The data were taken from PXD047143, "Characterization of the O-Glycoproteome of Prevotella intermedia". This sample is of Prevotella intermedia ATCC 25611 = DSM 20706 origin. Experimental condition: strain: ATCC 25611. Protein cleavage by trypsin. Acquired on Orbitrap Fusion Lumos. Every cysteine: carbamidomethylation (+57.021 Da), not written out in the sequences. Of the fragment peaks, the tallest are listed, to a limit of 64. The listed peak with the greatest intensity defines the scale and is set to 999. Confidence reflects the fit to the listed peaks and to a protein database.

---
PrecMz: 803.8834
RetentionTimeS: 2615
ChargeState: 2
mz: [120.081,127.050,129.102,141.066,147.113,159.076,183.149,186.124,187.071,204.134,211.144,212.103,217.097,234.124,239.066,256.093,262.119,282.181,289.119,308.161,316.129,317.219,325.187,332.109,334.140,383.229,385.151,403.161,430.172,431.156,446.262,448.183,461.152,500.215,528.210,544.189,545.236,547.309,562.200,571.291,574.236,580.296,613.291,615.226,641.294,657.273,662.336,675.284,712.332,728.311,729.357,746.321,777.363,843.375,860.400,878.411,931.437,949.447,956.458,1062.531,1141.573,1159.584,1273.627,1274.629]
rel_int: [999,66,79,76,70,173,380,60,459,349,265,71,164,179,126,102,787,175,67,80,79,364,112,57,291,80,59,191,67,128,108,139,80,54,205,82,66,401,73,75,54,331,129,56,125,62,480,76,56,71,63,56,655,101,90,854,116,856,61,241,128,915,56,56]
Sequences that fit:
1. GEFNPLATN[+0.9840]DTELGK 99%
Share of listed intensity explained: 86%; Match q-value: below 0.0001; Neutral mass: 1605.752 Da; Stretches of unproven order: G1-E2
Peaks accounted for:
imm(F)	120.081
y11	1159.584
y9	949.447
y8	878.411
int FN	262.119
y7	777.363
y6	662.336
b2	187.071
y5	547.309
int PL-CO	183.149
y3	317.219
y2	204.134
y11++	580.296
b3	334.140
int PL	211.144
y10	1062.531
b5-NH3	528.210
int FN-CO	234.124
int PLA	282.181
a2	159.076
b4	448.183
y11-H2O	1141.573
b4-NH3	431.156
b6-NH3	641.294
y9-H2O	931.437
int NPL	325.187
y4	446.262
y8-H2O	860.400
int N[+0.9840]DTE	461.152
int PLAT	383.229
b3-H2O	316.129
y1-H2O	129.102
y11-H2O++	571.291
int NP	212.103
y1	147.113
b4-H2O	430.172
b5	545.236
b7	729.357
y2-H2O	186.124
int TN[+0.9840]D	332.109
b7-NH3	712.332
y12 13C	1274.629
y12	1273.627